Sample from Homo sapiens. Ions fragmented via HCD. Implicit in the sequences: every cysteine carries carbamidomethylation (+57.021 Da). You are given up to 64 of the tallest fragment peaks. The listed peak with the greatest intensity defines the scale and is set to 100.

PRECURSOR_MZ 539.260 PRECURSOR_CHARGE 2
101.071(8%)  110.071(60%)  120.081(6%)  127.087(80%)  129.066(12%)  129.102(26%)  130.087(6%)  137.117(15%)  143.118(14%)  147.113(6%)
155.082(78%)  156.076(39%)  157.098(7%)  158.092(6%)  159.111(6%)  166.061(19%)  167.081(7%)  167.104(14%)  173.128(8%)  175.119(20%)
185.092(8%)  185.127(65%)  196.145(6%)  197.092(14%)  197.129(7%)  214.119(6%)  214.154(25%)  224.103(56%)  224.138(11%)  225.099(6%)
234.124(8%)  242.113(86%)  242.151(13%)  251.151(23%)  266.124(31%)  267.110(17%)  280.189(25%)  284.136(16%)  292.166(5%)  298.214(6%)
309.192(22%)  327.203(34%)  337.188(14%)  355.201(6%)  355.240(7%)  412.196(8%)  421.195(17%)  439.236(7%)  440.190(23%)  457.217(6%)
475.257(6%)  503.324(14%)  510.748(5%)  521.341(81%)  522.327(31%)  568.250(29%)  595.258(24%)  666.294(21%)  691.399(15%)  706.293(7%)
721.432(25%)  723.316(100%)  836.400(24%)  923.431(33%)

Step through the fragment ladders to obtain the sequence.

The precursor at m/z 539.260, charge 2+, has a neutral mass of 1076.505 Da.

y ions: C-terminus first, starting mass water plus a proton (19.018):
y1 156.076: +137.058 = H
y2 284.136: +128.060 = Q
y3 421.195: +137.059 = H
y5 595.258: +174.063 = perhaps S + S
y6 666.294: +71.036 = A
y7 723.316: +57.022 = G
y8 836.400: +113.084 = L/I
y9 923.431: +87.031 = S
Subtract the last y ion from the whole peptide (MH+): 154.08 = a gap that fits G + P (order open)

b-ion ladder, read starting at the N-terminus, from a single proton (1.007):
b2 155.082: +154.075 = a gap that fits G + P (order open)
b3 242.113: +87.031 = S
b4 355.201: +113.088 = L/I

Combined: [154.075]SLGA[174.063]HQH. These steps give only the mass of each gap. Mass does not tell L from I, so L stands for either.

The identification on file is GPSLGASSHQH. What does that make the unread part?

GP accounts for the 154.075 gap (calc. 154.074).
SS accounts for the 174.063 gap (calc. 174.064).
Total: 1076.500 Da calculated, 1076.505 Da from the precursor.

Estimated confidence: high
Ion assignments: 101.071 -> imm(Q), 110.071 -> imm(H), 127.087 -> a2, 129.066 -> internal GA, 155.082 -> b2, 156.076 -> y1, 157.098 -> internal PS-CO, 167.081 -> internal PS-H2O, 185.092 -> internal PS, 214.119 -> a3, 224.103 -> b3-H2O, 225.099 -> internal SH, 242.113 -> b3, 242.151 -> internal LGA, 266.124 -> y2-H2O, 267.110 -> y2-NH3, 284.136 -> y2, 327.203 -> a4, 337.188 -> b4-H2O, 355.201 -> b4, 421.195 -> y3, 440.190 -> internal SSHQ, 510.748 -> y10++, 595.258 -> y5, 666.294 -> y6, 706.293 -> y7-NH3, 723.316 -> y7, 836.400 -> y8, 923.431 -> y9